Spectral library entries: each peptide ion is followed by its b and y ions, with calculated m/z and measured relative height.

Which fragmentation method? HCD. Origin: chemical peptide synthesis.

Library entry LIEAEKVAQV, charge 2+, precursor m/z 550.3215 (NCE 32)
118.086 ... 13 [y1]
227.175 ... 65 [b2]
246.145 ... 7 [y2]
317.182 ... 3 [y3]
356.218 ... 12 [b3]
416.250 ... 2 [y4]
427.255 ... 10 [b4]
427.753 ... 1 [b8^2]
493.779 ... 2 [y9^2]
544.345 ... 14 [y5]
556.298 ... 8 [b5]
673.388 ... 18 [y6]
684.393 ... 2 [b6]
744.425 ... 42 [y7]
783.461 ... 7 [b7]
854.498 ... 11 [b8]
873.468 ... 100 [y8]
982.557 ... 4 [b9]
986.552 ... 8 [y9]

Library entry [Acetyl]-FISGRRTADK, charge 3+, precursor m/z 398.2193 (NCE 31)
147.113 ... 11 [y1]
262.140 ... 2 [y2]
303.170 ... 2 [b2]
380.217 ... 3 [b6^2]
402.228 ... 4 [y7^2]
430.741 ... 2 [b7^2]
434.225 ... 2 [y4]
445.744 ... 47 [y8^2]
466.259 ... 2 [b8^2]
502.286 ... 100 [y9^2]
523.773 ... 39 [b9^2]

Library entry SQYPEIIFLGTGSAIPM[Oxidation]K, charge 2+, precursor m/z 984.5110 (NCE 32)
147.113 ... 4 [y1]
216.098 ... 60 [b2]
294.148 ... 4 [y2]
379.161 ... 14 [b3]
391.201 ... 100 [y3]
504.285 ... 5 [y4]
575.322 ... 2 [y5]
605.257 ... 3 [b5]
662.354 ... 3 [y6]
718.341 ... 6 [b6]
719.376 ... 8 [y7]
795.434 ... 2 [y15^2]
820.423 ... 3 [y8]
831.425 ... 5 [b7]
877.445 ... 24 [y9]
978.493 ... 3 [b8]
990.529 ... 9 [y10]
1091.577 ... 2 [b9]
1137.597 ... 18 [y11]
1249.646 ... 2 [b11]
1250.681 ... 13 [y12]
1363.765 ... 3 [y13]
1492.808 ... 3 [y14]
1589.861 ... 10 [y15]

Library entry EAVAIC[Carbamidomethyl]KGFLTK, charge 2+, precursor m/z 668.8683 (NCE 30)
147.113 ... 25 [y1]
201.087 ... 78 [b2]
248.160 ... 40 [y2]
300.155 ... 48 [b3]
361.245 ... 9 [y3]
371.193 ... 40 [b4]
427.234 ... 9 [y7^2]
483.776 ... 18 [y8^2]
484.277 ... 14 [b5]
508.313 ... 7 [y4]
519.294 ... 53 [y9^2]
565.334 ... 30 [y5]
568.828 ... 60 [y10^2]
604.347 ... 22 [y11^2]
644.307 ... 1 [b6]
693.429 ... 21 [y6]
829.424 ... 5 [b8]
853.460 ... 96 [y7]
966.544 ... 71 [y8]
976.492 ... 9 [b9]
1037.581 ... 100 [y9]
1089.576 ... 8 [b10]
1136.650 ... 19 [y10]
1190.624 ... 4 [b11]

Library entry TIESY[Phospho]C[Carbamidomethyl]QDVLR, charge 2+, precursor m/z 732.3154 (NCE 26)
175.119 ... 46 [y1]
215.139 ... 72 [b2]
288.203 ... 53 [y2]
344.182 ... 36 [b3]
502.298 ... 12 [y4]
625.250 ... 58 [y9^2]
681.792 ... 16 [y10^2]
790.388 ... 36 [y6]
1033.417 ... 18 [y7]
1120.449 ... 100 [y8]
1249.492 ... 53 [y9]

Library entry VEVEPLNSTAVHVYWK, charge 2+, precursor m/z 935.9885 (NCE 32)
147.113 ... 7 [y1]
229.118 ... 100 [b2]
328.187 ... 27 [b3]
333.192 ... 17 [y2]
457.229 ... 9 [b4]
496.255 ... 22 [y3]
595.324 ... 13 [y4]
707.878 ... 46 [y12^2]
732.383 ... 22 [y5]
831.451 ... 11 [y6]
902.488 ... 13 [y7]
1003.536 ... 9 [y8]
1090.568 ... 18 [y9]
1204.611 ... 25 [y10]
1317.695 ... 8 [y11]
1414.748 ... 70 [y12]
1543.790 ... 8 [y13]

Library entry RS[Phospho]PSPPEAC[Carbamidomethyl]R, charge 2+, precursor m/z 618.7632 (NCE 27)
175.119 ... 9 [y1]
324.107 ... 83 [b2]
406.187 ... 11 [y3]
508.192 ... 10 [b4]
632.282 ... 3 [y5]
729.335 ... 46 [y6]
831.340 ... 9 [b7]
902.377 ... 3 [b8]
913.420 ... 100 [y8]
1062.407 ... 8 [b9]

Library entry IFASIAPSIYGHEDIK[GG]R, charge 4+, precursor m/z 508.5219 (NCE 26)
175.119 ... 3 [y1]
261.160 ... 14 [b2]
332.197 ... 5 [b3]
417.257 ... 2 [y2]
419.229 ... 12 [b4]
456.238 ... 7 [y6^2]
476.913 ... 100 [y11^3]
484.749 ... 10 [y7^2]
500.592 ... 5 [y12^3]
530.341 ... 3 [y3]
532.313 ... 12 [b5]
566.281 ... 29 [y8^2]
603.350 ... 8 [b6]
622.823 ... 20 [y9^2]
639.999 ... 2 [y16^3]
645.368 ... 4 [y4]
666.339 ... 42 [y10^2]
714.865 ... 98 [y11^2]
750.384 ... 14 [y12^2]
774.410 ... 5 [y5]
806.926 ... 3 [y13^2]
850.442 ... 4 [y14^2]
968.491 ... 4 [y7]
1131.554 ... 3 [y8]